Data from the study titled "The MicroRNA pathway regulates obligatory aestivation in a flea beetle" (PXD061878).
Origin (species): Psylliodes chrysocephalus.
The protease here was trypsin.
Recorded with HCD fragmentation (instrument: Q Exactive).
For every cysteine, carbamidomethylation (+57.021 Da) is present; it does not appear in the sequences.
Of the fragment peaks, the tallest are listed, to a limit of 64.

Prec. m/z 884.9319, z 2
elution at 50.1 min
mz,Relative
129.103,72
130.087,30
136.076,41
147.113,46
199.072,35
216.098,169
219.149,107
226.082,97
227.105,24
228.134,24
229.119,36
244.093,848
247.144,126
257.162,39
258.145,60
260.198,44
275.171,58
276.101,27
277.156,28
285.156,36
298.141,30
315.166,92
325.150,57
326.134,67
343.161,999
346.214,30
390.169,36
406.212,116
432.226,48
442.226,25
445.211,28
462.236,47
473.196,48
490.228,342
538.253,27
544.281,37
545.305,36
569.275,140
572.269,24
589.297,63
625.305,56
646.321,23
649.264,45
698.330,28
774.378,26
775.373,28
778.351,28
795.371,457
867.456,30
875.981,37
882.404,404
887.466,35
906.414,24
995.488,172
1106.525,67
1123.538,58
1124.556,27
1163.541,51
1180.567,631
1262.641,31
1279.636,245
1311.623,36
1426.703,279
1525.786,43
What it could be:
#1 NEVFVGQLSPEYMQK, probability 0.99
Modifications: none
Calculated mass: 1767.8502 Da
Cleavages seen: 12 of 14
Source protein: Uncharacterized protein (PSYICH_LOCUS15625, A0A9P0DFN3)
Residues: 174-188
Taxon: Psylliodes chrysocephalus
Residues the ladder does not order: N1-E2, P10-E11
Ion assignments: 129.10 (y1-H2O); 130.09 (y1-NH3); 136.08 (Imm-Y); 147.11 (y1); 216.10 (a2); 219.15 (internal-VF-CO); 226.08 (b2-H2O); 227.11 (internal-PE); 229.12 (internal-EV); 244.09 (b2); 247.14 (internal-VF); 257.16 (y2-H2O); 258.15 (y2-NH3); 275.17 (y2); 285.16 (internal-VGQ); 315.17 (a3); 325.15 (b3-H2O); 326.13 (b3-NH3); 343.16 (b3); 346.21 (internal-VFV); 390.17 (internal-PEY); 406.21 (y3); 432.23 (internal-FVGQ); 462.24 (a4); 490.23 (b4); 569.28 (y4); 572.27 (b5-NH3); 589.30 (b5); 646.32 (b6); 649.26 (internal-PEYMQ); 774.38 (b7); 778.35 (y6-NH3); 795.37 (y6); 882.40 (y7); 887.47 (b8); 995.49 (y8); 1106.53 (y9-NH3); 1123.54 (y9); 1163.54 (y10-NH3); 1180.57 (y10); 1279.64 (y11); 1426.70 (y12); 1525.79 (y13)